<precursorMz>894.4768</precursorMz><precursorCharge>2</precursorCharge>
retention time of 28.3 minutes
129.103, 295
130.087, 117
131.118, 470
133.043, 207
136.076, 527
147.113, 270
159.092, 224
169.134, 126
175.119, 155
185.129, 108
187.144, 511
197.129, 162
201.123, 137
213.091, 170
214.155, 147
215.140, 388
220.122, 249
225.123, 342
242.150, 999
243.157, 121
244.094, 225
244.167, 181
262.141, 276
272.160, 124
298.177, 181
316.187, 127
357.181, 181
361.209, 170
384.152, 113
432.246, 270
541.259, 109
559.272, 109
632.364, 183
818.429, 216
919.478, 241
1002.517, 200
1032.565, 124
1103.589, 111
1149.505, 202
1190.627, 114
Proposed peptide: LQIDQSAITGESLAVDK - 0.99
Molecular formula: C76H130N20O29
Theoretical neutral mass: 1786.9313 Da
Error: +4.4 ppm
Bond coverage: 11 of 16
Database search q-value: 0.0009
Protein match: Plasma membrane ATPase 1 (PMA1, P05030)
Peptide ends: one end was not made by the enzyme
Peak annotations: {"147.113": "y1", "262.141": "y2", "361.209": "y3", "432.246": "y4", "632.364": "y6", "818.429": "y8", "919.478": "y9", "1032.565": "y10", "1103.589": "y11", "1190.627": "y12", "242.150": "b2", "129.103": "y1-H2O", "130.087": "y1-NH3", "225.123": "b2-NH3", "214.155": "a2", "272.160": "internal SAI"}

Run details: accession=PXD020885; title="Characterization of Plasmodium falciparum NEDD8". Sample source (organism): Saccharomyces cerevisiae. Sample details: strain: BY4741; material: anti-HA immunoprecipitate of cell lysate; genotype: rub1 deletion expressing HA-tagged P. falciparum NEDD8; treatment: anti-HA immunoprecipitation; medium: YPD; extract: in-gel tryptic digest. Digested with trypsin. Acquisition: HCD on Q Exactive HF.